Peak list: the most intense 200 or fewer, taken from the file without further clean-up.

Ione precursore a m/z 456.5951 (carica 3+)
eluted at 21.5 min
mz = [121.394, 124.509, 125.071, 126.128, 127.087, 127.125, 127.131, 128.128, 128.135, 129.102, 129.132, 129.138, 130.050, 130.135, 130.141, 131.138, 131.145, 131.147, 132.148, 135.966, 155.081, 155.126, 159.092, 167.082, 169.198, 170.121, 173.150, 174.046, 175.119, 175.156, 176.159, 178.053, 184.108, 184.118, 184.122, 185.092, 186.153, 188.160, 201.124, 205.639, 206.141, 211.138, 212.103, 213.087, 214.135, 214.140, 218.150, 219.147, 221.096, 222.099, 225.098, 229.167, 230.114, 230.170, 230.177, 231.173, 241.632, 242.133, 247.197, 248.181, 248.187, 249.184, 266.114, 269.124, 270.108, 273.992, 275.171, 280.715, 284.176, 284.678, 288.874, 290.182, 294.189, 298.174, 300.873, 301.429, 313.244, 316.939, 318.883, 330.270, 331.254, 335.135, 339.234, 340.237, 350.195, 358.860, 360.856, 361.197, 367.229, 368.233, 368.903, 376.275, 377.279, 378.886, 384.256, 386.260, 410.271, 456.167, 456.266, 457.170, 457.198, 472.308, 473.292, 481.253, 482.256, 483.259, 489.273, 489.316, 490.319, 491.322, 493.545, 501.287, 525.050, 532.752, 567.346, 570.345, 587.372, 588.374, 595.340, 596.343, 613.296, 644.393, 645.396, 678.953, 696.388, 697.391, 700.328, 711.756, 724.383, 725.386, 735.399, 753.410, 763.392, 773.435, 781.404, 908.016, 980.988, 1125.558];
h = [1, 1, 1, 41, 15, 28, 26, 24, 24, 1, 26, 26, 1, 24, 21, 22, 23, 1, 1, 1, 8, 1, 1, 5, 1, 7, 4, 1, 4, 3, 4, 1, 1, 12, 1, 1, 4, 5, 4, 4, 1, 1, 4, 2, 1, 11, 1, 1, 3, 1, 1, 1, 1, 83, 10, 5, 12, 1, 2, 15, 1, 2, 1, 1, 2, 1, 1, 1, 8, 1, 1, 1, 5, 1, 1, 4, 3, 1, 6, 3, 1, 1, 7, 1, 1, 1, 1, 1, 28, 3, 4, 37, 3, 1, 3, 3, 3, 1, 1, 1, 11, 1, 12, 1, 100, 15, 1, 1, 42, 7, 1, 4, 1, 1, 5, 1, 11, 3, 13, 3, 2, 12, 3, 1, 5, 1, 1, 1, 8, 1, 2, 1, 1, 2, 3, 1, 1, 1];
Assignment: (tmt)-HDLEGPNK(tmt) 99%
Theoretical neutral mass: 1366.7611 Da
Explained intensity: 80%
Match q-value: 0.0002
Protein: Spectrin beta chain (Sptb, Q3UGX2)
Location: 2190-2197
Taxon: Mus musculus
Precursor neutral mass: 1366.763 Da
Order taken from the database: none
Peak assignments: reporter = 126.128, internal GP-CO = 127.087, reporter = 127.125, reporter = 127.131, reporter = 128.128, reporter = 128.135, reporter = 129.132, reporter = 129.138, reporter = 130.135, reporter = 130.141, reporter = 131.138, reporter = 131.145, reporter = 131.147, reporter iso1 = 132.148, internal GP = 155.081, internal PN-CO = 184.108, b1++ = 184.118, internal PN = 212.103, cleaved tag = 230.170, cleaved tag iso1 = 231.173, b2++ = 241.632, b2++ iso1 = 242.133, internal GPN = 269.124, y3++ = 294.189, b3++ = 298.174, a1+ = 339.234, a1+ iso1 = 340.237, b1+ = 367.229, b1+ iso1 = 368.233, y1+ = 376.275, y1+ iso1 = 377.279, y2-H2O+ = 472.308, y2-NH3+ = 473.292, b2+ = 482.256, b2+ iso1 = 483.259, y2+ = 490.319, y2+ iso1 = 491.322, a3+ = 567.346, y3-NH3+ = 570.345, y3+ = 587.372, y3+ iso1 = 588.374, b3+ = 595.340, b3+ iso1 = 596.343, y4+ = 644.393, y4+ iso1 = 645.396, a4+ = 696.388, a4+ iso1 = 697.391, b4+ = 724.383, b4+ iso1 = 725.386, a5+ = 753.410, b5-H2O+ = 763.392, y5+ = 773.435, b5+ = 781.404

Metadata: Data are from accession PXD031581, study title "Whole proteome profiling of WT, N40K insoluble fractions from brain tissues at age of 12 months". Source species: Mus musculus. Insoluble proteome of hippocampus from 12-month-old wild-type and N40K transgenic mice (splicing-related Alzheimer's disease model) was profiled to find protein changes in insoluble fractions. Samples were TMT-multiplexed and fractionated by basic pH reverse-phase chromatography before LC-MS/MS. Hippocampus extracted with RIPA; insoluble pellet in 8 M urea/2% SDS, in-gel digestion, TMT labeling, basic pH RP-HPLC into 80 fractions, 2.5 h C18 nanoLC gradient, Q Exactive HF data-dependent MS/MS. Recorded for this sample: run type: fraction series; material: hippocampus; time: 12 months of age; extract: RIPA-insoluble fraction (8 M urea, 2% SDS); tmt mix: wild type and N40K transgenic; fraction: 30. Protease: trypsin. Run on Q Exactive HF, fragmented with HCD.